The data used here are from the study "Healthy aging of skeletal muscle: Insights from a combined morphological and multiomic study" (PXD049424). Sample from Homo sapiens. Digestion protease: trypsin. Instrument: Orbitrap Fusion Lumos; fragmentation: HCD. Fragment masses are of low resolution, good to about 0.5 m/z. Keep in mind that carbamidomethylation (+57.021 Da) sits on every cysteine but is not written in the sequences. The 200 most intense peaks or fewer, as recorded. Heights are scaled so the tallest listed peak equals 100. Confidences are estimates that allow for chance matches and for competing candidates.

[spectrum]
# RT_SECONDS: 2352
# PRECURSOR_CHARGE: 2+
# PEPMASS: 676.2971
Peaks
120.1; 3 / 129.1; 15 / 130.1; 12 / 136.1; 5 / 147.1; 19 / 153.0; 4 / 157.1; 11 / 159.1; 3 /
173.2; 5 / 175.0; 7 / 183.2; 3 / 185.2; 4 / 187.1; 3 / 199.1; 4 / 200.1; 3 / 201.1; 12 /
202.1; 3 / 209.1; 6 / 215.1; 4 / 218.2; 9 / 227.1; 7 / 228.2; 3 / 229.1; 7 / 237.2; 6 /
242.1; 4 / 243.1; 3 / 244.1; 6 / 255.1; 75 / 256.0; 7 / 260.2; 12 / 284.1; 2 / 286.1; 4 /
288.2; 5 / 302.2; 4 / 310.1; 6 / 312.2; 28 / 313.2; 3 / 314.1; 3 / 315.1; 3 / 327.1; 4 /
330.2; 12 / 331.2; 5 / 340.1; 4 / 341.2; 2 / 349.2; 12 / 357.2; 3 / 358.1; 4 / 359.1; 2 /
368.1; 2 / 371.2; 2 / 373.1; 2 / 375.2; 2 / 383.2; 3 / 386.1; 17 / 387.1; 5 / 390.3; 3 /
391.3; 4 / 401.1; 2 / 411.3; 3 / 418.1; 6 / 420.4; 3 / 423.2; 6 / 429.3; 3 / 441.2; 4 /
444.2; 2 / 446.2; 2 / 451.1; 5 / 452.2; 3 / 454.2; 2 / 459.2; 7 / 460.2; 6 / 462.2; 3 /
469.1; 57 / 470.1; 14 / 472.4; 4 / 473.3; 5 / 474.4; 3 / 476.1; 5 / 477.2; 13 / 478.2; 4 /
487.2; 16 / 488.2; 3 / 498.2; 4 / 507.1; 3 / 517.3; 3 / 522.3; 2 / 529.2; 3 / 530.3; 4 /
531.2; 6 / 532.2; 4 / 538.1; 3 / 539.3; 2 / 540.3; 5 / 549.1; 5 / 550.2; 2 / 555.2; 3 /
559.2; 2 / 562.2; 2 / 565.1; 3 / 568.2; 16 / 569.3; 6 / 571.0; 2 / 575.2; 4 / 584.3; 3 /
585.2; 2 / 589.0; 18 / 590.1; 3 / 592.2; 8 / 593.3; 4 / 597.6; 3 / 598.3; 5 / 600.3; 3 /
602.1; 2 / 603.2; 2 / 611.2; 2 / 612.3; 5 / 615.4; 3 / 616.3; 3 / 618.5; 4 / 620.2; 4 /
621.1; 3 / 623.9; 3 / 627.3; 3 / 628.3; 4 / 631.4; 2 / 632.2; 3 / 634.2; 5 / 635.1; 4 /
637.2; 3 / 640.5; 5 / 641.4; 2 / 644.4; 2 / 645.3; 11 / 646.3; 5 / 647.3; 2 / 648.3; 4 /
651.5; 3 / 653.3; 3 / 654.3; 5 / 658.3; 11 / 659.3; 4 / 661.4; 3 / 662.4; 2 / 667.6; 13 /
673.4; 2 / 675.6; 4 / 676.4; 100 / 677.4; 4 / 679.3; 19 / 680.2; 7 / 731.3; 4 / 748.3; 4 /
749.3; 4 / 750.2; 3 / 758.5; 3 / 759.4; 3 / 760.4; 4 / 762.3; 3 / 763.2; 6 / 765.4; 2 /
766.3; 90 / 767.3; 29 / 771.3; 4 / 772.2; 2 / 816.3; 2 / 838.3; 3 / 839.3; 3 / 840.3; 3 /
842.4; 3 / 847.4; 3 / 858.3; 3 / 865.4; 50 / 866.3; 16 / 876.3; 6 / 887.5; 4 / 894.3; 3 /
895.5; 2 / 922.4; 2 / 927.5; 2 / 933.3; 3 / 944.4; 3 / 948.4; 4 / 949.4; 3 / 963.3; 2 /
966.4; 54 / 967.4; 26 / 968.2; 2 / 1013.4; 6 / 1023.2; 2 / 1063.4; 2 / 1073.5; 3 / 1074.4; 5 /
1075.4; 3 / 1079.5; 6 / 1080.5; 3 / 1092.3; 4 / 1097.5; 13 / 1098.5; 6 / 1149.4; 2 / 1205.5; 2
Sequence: (+27.99)-EPMTVSSDQMAK, probability 0.90
Modified residues: formylation on the N-terminus | Calculated monoisotopic mass: 1350.5796 Da | Error: +0.1 ppm | Explained intensity: 48% | Cleavages seen: 10 of 11
Assignments: 129.1 = y1-H2O, 147.1 = y1, 201.1 = y2-NH3, 218.2 = y2, 227.1 = a2, 255.1 = b2, 349.2 = y3, 358.1 = a3, 368.1 = b3-H2O, 386.1 = b3, 387.1 = b3 isotope, 469.1 = b4-H2O, 470.1 = b4-H2O isotope, 477.2 = y4, 478.2 = y4 isotope, 487.2 = b4, 488.2 = b4 isotope, 568.2 = b5-H2O, 569.3 = b5-H2O isotope, 589.0 = y11-H2O++, 592.2 = y5, 593.3 = y5 isotope, 667.6 = p-H2O++, 673.4 = b6, 679.3 = y6, 680.2 = y6 isotope, 748.3 = y7-H2O, 760.4 = b7, 766.3 = y7, 767.3 = y7 isotope, 865.4 = y8, 866.3 = y8 isotope, 966.4 = y9, 967.4 = y9 isotope, 1079.5 = y10-H2O, 1097.5 = y10, 1098.5 = y10 isotope, 1205.5 = b11